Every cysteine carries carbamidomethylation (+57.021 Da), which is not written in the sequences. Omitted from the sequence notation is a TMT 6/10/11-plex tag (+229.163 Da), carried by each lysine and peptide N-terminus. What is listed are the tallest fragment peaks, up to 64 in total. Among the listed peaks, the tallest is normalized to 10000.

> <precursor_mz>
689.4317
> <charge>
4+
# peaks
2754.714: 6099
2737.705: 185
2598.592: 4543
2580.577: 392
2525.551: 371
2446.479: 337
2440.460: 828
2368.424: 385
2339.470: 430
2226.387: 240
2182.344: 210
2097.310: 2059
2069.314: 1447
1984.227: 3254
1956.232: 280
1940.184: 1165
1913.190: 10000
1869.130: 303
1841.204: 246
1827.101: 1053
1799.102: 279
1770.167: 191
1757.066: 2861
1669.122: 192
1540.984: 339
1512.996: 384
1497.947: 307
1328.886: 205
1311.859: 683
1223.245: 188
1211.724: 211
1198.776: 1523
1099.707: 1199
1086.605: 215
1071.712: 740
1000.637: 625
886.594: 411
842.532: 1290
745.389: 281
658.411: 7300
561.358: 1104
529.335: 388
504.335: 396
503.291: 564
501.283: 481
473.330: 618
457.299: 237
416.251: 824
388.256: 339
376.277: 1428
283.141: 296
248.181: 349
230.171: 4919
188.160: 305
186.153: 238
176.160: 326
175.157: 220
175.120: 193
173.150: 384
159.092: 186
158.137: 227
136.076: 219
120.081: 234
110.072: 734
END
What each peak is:
376.277  y1
504.335  y2
561.358  y3
658.411  y4
842.532  y6
1086.605  y8
1869.130  y14
2226.387  y15
2339.470  y16
416.251  b1
529.335  b2
886.594  b3
1000.637  b5
1099.707  b6
1198.776  b7
1311.859  b8
1669.122  b9
1913.190  b11
1984.227  b12
2097.310  b13
388.256  a1
1071.712  a6
1956.232  a12
2069.314  a13
2754.714  p
283.141  int PGQ
159.092  imm W
230.171  intact tag
Leading candidate: WLKGGVVLKEDALPGQK (near certain, 99%)
Precursor error: -0.1 ppm
Bond coverage: 14 of 16
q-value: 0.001
Protein match: Basigin (BSG, P35613)

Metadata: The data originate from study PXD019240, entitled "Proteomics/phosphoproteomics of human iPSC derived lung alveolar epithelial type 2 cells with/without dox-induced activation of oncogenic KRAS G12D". Organism of origin: Homo sapiens. The sample: strain: iPSC line with NKX2-1 GFP and SFTPC tdTomato reporters; material: iPSC-derived alveolar epithelial type 2 cells; genotype: doxycycline-inducible KRAS G12D in AAVS1; extract: whole proteome; tmt mix: doxycycline vs vehicle. Cleavage enzyme: trypsin. The instrument was Q Exactive HF-X. Charge deconvolution was applied to those fragments whose charge was readable.